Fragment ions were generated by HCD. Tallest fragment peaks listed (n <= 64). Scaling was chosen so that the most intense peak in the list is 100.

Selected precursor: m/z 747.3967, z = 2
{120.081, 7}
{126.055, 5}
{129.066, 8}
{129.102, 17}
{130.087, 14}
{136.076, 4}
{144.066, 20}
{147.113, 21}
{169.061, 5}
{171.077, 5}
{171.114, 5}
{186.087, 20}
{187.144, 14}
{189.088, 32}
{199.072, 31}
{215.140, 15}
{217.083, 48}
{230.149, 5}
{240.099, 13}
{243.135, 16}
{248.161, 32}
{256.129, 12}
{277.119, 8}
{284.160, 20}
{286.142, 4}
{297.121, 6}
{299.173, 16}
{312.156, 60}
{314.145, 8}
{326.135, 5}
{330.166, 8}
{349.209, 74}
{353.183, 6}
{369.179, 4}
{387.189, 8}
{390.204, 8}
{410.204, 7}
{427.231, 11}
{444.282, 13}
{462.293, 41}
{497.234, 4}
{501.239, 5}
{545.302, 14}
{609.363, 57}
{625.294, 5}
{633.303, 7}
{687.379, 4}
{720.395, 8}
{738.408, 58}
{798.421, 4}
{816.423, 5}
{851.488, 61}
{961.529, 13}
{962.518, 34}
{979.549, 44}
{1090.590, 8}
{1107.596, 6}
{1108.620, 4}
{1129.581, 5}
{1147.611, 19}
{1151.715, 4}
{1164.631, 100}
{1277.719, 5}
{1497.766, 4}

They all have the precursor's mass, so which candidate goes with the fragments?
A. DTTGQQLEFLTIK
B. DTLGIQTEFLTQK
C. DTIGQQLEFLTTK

Answer: C
Matched b and y ions per candidate: 3 for A, 7 for B and 13 for C.

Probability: 99%
Matched peaks: y1 147.113, y2 248.161, y3 349.209, y4 462.293, y5 609.363, y6 738.408, y7 851.488, y8 979.549, y10 1164.631, y11 1277.719, b2 217.083, b3 330.166, b4 387.189, y1-H2O 129.102, y1-NH3 130.087, y2-H2O 230.149, y4-H2O 444.282, y6-H2O 720.395, y8-H2O 961.529, y8-NH3 962.518, y9-NH3 1090.590, y9-H2O^2 545.302, y10-NH3 1147.611, b2-H2O 199.072, b3-H2O 312.156, b4-H2O 369.179, b5-H2O 497.234, b6-H2O 625.294, a2 189.088, int IG 171.114, int GQ 186.087, int TI-CO 187.144, int TI 215.140, int LE 243.135, int EF 277.119, int IGQ 299.173, int GQQ 314.145, int LEF 390.204, int IGQQ 427.231, immonium F 120.081